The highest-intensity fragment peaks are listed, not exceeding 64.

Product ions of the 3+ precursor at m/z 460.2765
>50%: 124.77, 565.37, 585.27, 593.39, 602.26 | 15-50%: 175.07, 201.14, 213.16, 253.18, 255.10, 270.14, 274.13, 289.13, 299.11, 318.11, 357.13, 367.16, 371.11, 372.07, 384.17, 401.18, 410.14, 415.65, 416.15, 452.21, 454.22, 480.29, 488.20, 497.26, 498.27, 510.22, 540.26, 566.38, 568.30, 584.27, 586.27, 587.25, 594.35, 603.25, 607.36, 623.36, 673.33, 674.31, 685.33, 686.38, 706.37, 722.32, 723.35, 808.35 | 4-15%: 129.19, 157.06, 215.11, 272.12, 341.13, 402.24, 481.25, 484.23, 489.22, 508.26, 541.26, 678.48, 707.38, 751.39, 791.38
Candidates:
1) LRPLILANSPER, 0.99
Molecular formula: C61H107N19O17; Backbone bonds with an ion: 9 of 11; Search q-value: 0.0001; Precursor neutral mass: 1377.808 Da
Ion assignments: 157.06 y1-H2O, 175.07 y1, 253.18 b2-NH3, 270.14 b2, 367.16 b3, 384.17 y3-NH3, 401.18 y3, 480.29 b4, 481.25 b4 iso1, 488.20 y4, 584.27 y5-H2O, 585.27 y5-NH3, 593.39 b5, 594.35 b5 iso1, 602.26 y5, 603.25 y5 iso1, 673.33 y6, 674.31 y6 iso1, 706.37 b6, 707.38 b6 iso1

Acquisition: Material from Trichodesmium erythraeum IMS101 was analysed. Conditions of this sample: strain: IMS101. Proteins were proteolysed with trypsin. Analysis was carried out on Orbitrap Fusion. Fragment masses are of low resolution, good to about 0.5 m/z.